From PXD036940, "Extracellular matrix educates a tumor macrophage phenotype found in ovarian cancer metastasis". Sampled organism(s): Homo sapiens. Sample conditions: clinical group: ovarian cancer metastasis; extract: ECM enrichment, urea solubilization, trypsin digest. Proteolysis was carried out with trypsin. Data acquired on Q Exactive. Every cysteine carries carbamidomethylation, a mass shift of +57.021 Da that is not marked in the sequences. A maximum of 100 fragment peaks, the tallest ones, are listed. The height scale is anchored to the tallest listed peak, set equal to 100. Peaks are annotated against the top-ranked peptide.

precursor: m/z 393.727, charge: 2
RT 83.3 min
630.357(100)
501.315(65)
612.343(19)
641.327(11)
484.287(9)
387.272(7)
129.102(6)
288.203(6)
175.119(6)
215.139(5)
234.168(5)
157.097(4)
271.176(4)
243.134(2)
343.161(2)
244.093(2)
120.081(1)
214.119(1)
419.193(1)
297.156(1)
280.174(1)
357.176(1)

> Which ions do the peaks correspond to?
175.12 y1 +R
288.20 y2 +L
630.36 y6
157.10 b1 +[Carbamyl]-L
214.12 b2 +G
271.18 y2-NH3
129.10 a1
343.16 GGDL internal

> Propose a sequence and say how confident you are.
- [Carbamyl]-LGGDLLR (0.90)

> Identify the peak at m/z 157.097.
mz=157.097; ion=b1; description=the first residue (L), charge 1+

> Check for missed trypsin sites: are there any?
There are none.